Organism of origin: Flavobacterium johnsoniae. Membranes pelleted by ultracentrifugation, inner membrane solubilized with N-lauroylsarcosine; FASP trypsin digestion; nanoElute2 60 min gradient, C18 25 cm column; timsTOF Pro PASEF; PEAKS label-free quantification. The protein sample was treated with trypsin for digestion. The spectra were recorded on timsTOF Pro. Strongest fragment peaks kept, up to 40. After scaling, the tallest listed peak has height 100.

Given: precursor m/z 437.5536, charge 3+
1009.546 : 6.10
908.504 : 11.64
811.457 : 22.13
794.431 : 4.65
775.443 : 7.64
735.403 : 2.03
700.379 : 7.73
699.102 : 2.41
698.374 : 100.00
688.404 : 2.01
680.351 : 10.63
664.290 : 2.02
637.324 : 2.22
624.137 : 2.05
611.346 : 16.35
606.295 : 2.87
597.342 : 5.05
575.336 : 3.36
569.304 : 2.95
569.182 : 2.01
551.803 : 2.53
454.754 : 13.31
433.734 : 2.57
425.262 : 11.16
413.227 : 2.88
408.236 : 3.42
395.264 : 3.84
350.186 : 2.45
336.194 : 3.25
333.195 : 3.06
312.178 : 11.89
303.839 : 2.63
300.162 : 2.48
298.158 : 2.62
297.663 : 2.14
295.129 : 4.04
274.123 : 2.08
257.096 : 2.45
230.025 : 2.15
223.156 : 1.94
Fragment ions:
ion	m/z
y5	698.374
y6	811.457
y4	611.346
y7^2	454.754
y2	312.178
y7	908.504
y3	425.262
y5-18	680.351
y8	1009.546
int(PISWL)	597.342
y6-17	794.431
y3-17	408.236
y4-17^2	297.663
Ranking:
* GDETPISWLHR, 0.99
Precursor mass error: -1.9 ppm
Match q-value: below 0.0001